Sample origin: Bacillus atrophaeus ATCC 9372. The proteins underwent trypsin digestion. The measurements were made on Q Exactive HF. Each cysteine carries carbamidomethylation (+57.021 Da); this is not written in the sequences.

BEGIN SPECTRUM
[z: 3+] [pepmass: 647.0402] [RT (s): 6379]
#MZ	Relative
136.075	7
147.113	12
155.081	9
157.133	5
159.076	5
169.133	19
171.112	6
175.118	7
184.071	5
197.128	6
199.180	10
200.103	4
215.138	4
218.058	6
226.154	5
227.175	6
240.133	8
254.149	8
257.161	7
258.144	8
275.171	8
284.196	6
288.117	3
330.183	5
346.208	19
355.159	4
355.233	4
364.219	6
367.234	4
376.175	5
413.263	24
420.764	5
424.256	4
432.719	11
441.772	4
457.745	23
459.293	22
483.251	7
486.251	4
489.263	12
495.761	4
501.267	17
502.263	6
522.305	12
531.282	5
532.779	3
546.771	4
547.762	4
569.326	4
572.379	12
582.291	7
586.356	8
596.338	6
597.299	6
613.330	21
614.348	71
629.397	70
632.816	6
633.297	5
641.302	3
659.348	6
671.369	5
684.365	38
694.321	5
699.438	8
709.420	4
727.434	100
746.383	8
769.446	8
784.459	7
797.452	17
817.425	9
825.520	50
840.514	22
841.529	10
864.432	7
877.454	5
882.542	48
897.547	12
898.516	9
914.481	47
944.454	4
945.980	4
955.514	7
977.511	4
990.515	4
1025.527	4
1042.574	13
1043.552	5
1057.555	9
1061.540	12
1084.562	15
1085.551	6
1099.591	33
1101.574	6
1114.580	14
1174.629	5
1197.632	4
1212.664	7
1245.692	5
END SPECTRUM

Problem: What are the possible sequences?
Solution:
* KGDTVIILGCGPVGLLAQK (prob. 99%)

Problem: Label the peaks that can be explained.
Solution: 147.113 = y1, 155.081 = internal GP, 169.133 = internal PV-CO, 171.112 = internal LG, 197.128 = internal PV, 199.180 = internal II-CO, 200.103 = internal AQ, 218.058 = internal GC, 227.175 = internal II, 254.149 = internal GPV, 257.161 = y2-H2O, 258.144 = y2-NH3, 275.171 = y2, 284.196 = internal ILG, 346.208 = y3, 355.233 = internal GLLA, 364.219 = b7^2, 367.234 = internal PVGL, 413.263 = y8^2, 420.764 = b8^2, 441.772 = y9^2, 459.293 = y4, 483.251 = b5-H2O, 501.267 = b5, 572.379 = y5, 586.356 = a6, 596.338 = b6-H2O, 614.348 = b6, 629.397 = y6, 684.365 = b14^2, 699.438 = a7, 709.420 = b7-H2O, 727.434 = b7, 769.446 = y15^2, 797.452 = b16^2, 825.520 = y8, 840.514 = b8, 882.542 = y9, 897.547 = b9, 1025.527 = y10-NH3, 1042.574 = y10, 1057.555 = b10, 1099.591 = y11, 1114.580 = b11, 1212.664 = y12

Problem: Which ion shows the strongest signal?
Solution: Assignment for m/z 727.434: b7, i.e. the first 7 residues (KGDTVII), charge 1+.

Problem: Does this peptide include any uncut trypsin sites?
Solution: 1 found, after K1.

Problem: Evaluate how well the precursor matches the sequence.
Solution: The calculated value is m/z 647.0397, and the resulting error is +0.8 ppm.

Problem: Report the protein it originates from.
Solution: Probable NAD alcohol dehydrogenase (BATR1942_01965, A0ABN3Z5W8), residues 178 to 196.